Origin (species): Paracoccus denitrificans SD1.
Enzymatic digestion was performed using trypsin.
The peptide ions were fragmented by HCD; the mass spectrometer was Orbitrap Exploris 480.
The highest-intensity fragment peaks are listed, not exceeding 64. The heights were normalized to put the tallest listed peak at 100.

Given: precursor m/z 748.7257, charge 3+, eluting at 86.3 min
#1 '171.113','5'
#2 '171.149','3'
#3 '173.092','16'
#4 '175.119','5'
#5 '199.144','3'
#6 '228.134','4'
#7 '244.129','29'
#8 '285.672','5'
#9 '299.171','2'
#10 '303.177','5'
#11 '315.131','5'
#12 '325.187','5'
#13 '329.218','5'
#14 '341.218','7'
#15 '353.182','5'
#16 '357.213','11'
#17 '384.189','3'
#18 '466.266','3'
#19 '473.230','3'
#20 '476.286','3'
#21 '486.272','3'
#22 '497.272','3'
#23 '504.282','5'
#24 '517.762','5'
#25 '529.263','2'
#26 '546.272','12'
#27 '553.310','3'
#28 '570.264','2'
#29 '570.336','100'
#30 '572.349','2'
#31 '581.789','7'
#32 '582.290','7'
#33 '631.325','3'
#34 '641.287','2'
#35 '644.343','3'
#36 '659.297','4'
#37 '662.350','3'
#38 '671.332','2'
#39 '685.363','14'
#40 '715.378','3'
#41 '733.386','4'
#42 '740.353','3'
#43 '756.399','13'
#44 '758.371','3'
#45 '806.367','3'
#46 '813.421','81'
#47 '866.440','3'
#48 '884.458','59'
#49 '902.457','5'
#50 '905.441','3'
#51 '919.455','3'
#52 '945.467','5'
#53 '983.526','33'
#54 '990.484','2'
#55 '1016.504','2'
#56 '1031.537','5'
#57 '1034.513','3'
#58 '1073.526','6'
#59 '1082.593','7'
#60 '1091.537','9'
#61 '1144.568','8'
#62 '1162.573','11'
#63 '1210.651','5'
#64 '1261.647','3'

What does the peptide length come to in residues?
Residue count: 24.

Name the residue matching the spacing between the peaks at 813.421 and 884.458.
The separation is 71.037, consistent with alanine (A) at residue mass 71.037.

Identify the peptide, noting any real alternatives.
TAALFSAATEAGAVVAGADPAVQR
Match confidence: confident, 99%
Runners-up: none

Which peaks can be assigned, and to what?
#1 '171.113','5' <internal AV>
#2 '171.149','3' <internal VV-CO>
#3 '173.092','16' <b2>
#4 '175.119','5' <y1>
#5 '199.144','3' <internal VV>
#6 '228.134','4' <internal VQ>
#7 '244.129','29' <b3>
#8 '285.672','5' <y5++>
#9 '299.171','2' <internal AVQ>
#10 '303.177','5' <y2>
#11 '315.131','5' <internal AGAD>
#12 '325.187','5' <?>
#13 '329.218','5' <a4>
#14 '341.218','7' <internal AVVA>
#15 '353.182','5' <?>
#16 '357.213','11' <b4>
#17 '384.189','3' <?>
#18 '466.266','3' <?>
#19 '473.230','3' <?>
#20 '476.286','3' <a5>
#21 '486.272','3' <b5-H2O>
#22 '497.272','3' <?>
#23 '504.282','5' <b5>
#24 '517.762','5' <?>
#25 '529.263','2' <?>
#26 '546.272','12' <?>
#27 '553.310','3' <y5-NH3>
#28 '570.264','2' <?>
#29 '570.336','100' <y5>
#30 '572.349','2' <?>
#31 '581.789','7' <?>
#32 '582.290','7' <?>
#33 '631.325','3' <?>
#34 '641.287','2' <?>
#35 '644.343','3' <b7-H2O>
#36 '659.297','4' <?>
#37 '662.350','3' <b7>
#38 '671.332','2' <?>
#39 '685.363','14' <y6>
#40 '715.378','3' <b8-H2O>
#41 '733.386','4' <b8>
#42 '740.353','3' <?>
#43 '756.399','13' <y7>
#44 '758.371','3' <?>
#45 '806.367','3' <?>
#46 '813.421','81' <y8>
#47 '866.440','3' <y9-H2O>
#48 '884.458','59' <y9>
#49 '902.457','5' <?>
#50 '905.441','3' <?>
#51 '919.455','3' <?>
#52 '945.467','5' <b10-H2O>
#53 '983.526','33' <y10>
#54 '990.484','2' <?>
#55 '1016.504','2' <b11-H2O>
#56 '1031.537','5' <?>
#57 '1034.513','3' <b11>
#58 '1073.526','6' <b12-H2O>
#59 '1082.593','7' <y11>
#60 '1091.537','9' <b12>
#61 '1144.568','8' <b13-H2O>
#62 '1162.573','11' <b13>
#63 '1210.651','5' <y13>
#64 '1261.647','3' <b14>

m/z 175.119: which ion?
The ion observed at m/z 175.119 is y1. It represents the last residue (R), charge 1+.

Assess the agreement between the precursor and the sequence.
+0.3 ppm, based on a calculated m/z of 748.7255.

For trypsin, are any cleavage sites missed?
None present.